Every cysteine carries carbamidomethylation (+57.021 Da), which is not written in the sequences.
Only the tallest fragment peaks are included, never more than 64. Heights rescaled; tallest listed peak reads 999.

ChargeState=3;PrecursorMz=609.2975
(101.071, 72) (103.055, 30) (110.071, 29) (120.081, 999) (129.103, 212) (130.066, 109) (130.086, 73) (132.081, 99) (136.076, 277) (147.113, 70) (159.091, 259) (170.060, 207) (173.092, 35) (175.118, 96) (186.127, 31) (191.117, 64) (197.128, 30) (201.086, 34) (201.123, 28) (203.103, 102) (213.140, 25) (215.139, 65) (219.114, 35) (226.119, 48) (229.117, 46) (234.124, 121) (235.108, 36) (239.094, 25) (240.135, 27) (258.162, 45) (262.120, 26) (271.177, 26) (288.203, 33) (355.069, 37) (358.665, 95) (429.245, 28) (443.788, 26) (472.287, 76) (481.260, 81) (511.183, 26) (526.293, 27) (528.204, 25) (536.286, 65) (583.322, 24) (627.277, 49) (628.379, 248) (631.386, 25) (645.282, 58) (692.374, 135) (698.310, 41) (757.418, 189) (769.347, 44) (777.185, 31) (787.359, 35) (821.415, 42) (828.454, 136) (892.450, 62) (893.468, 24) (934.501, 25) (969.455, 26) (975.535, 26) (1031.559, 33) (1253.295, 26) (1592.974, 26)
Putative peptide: QSEGGSVAAFAEGVTM[+15.9949]IR
Confidence: strong
Modified residues: oxidation on M16
Elemental formula: C76H124N22O28S
Monoisotopic mass: 1824.8676 Da
Mass error: +1.7 ppm
Matched intensity: 47%
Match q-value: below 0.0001
Protein match: Protein GrpE (grpE, A0A0B7GTD2)
Annotated peaks:
175.118,y1
288.203,y2
536.286,y4
692.374,y6
821.415,y7
892.450,y8
645.282,b7
787.359,b9
271.177,y2-NH3
472.287,y4-CH4SO
628.379,y6-CH4SO
757.418,y7-CH4SO
828.454,y8-CH4SO
528.204,b6-H2O
627.277,b7-H2O
698.310,b8-H2O
769.347,b9-H2O
101.071,a1
120.081,imm. F

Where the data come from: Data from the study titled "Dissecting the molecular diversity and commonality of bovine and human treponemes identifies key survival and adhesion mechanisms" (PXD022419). Comparative genomics of bovine digital dermatitis treponemes, human treponemes and a bovine gastrointestinal treponeme, supported by shotgun proteomics of the sequenced strains grown in routine culture. Proteomes were used to confirm expression of genes unique to bovine strains, such as the phosphate utilisation cluster and the mannuronic acid sugar pathway. Sample conditions: material: cell pellet. Enzymatic digestion was performed using trypsin. The peptides were measured on Q Exactive.